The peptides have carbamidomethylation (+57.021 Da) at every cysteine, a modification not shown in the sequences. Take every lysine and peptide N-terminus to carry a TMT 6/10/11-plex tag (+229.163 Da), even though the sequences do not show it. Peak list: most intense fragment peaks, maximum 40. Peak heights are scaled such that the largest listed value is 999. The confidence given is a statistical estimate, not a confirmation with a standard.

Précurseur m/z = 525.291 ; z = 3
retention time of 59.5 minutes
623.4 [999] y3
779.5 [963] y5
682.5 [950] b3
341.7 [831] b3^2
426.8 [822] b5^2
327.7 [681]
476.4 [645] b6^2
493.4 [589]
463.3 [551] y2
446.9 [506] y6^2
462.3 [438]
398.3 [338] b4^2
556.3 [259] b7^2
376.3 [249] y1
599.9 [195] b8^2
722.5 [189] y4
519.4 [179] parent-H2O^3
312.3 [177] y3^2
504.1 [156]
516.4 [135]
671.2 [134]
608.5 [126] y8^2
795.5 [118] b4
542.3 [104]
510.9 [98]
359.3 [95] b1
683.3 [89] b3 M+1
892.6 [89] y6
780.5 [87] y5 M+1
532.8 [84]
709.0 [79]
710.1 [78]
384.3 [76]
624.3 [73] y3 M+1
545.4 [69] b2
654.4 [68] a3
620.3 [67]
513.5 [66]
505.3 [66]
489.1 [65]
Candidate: EWHIGVCSK
Posterior probability: 99%
Molecular formula: C65[13C]8H114N16[15N]2O18S
Calculated monoisotopic mass: 1572.8488 Da
Bonds covered: 8 of 8
Precursor neutral mass: 1572.851 Da

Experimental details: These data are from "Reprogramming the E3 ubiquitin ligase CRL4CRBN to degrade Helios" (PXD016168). Sample species: Homo sapiens. Experimental condition: run type: fraction series; strain: Jurkat; material: cells; health: T-cell acute lymphoblastic leukemia cell line; time: 4 hours; tmt channels: vehicle (DMSO) x3, ALV1 1 µM, ALV2 1 µM; fraction: 9. Protease for the digest: trypsin. Spectra were acquired by CID fragmentation; the instrument was Orbitrap Fusion Lumos. Fragment m/z values are accurate only to about 0.5.